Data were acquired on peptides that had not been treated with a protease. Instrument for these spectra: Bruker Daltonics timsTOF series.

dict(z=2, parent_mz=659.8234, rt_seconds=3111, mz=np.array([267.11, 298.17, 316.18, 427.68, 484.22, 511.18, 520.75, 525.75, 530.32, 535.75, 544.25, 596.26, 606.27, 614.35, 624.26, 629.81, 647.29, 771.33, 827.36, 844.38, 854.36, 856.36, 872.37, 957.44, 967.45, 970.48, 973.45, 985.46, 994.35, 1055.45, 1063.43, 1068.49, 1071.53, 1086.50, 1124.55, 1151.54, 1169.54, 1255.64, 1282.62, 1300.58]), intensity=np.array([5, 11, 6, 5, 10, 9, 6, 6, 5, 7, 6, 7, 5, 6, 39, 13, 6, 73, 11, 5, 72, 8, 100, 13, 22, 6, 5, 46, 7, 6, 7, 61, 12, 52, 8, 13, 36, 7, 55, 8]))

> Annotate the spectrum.
267.11 -> b_2, 316.18 -> y_3-H2O, 427.68 -> b_7-H2O++, 484.22 -> b_8-H2O++, 511.18 -> b_4, 530.32 -> y_5-H2O, 596.26 -> a_5, 624.26 -> b_5, 771.33 -> b_6, 844.38 -> a_7, 854.36 -> b_7-H2O, 872.37 -> b_7, 967.45 -> b_8-H2O, 985.46 -> b_8, 1068.49 -> b_9-H2O, 1086.50 -> b_9, 1169.54 -> b_10-H2O

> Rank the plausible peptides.
  HEDELFTLTTL (99%)

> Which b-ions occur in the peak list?
b2, b4, b5, b6, b7, b8 and b9.

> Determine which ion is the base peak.
Assignment for m/z 872.37: b_7, i.e. the first 7 residues (HEDELFT), charge 1+.

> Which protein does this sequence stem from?
Galactocerebrosidase (GALC, P54803), residues 459 to 469.

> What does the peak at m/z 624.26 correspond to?
m/z 624.26 is b_5: the first 5 residues (HEDEL), charge 1+.